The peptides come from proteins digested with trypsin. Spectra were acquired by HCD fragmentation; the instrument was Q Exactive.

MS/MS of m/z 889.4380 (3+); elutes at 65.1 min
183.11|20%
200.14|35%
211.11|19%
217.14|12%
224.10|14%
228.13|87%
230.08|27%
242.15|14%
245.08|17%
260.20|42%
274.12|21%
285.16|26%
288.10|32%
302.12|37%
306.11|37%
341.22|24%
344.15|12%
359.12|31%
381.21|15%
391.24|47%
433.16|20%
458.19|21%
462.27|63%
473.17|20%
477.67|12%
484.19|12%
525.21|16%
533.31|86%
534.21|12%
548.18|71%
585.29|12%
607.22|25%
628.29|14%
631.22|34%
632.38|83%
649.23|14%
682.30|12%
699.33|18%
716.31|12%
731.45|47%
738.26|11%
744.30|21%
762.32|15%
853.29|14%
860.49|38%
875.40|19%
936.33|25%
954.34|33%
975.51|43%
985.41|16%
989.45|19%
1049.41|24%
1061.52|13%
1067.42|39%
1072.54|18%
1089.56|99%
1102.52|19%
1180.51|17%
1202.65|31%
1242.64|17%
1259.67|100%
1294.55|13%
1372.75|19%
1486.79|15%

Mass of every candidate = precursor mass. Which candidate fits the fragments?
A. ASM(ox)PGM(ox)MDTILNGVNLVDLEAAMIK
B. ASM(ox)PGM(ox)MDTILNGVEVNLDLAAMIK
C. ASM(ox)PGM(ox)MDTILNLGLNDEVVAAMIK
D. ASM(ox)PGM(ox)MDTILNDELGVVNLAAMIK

C, which is ASM(ox)PGM(ox)MDTILNLGLNDEVVAAMIK. Count of matched b and y ions: 14 for A, 15 for B, 21 for C and 14 for D.

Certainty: 0.90
Lower-ranked matches: ASM(ox)PGMM(ox)DTILNLGLNDEVVAAMIK	0.10
Marked peaks, assuming the first:
  260.20 y2
  391.24 y3
  462.27 y4
  533.31 y5
  632.38 y6
  731.45 y7
  860.49 y8
  975.51 y9
  1089.56 y10
  1202.65 y11
  1259.67 y12
  1372.75 y13
  1486.79 y14
  306.11 b3
  607.22 b6
  738.26 b7
  853.29 b8
  954.34 b9
  1067.42 b10
  1180.51 b11
  1294.55 b12
  1072.54 y10-17
  1242.64 y12-17
  288.10 b3-18
  936.33 b9-18
  1049.41 b10-18
  200.14 internal LN-28
  228.13 internal LN
  230.08 internal ND
  242.15 internal VAA
  245.08 internal DE
  274.12 internal AAM
  285.16 internal NLG
  302.12 internal M(ox)PG
  341.22 internal ILN
  344.15 internal DEV
  359.12 internal NDE
  433.16 internal PGM(ox)M
  458.19 internal NDEV
  548.18 internal PGM(ox)MD
  649.23 internal PGM(ox)MDT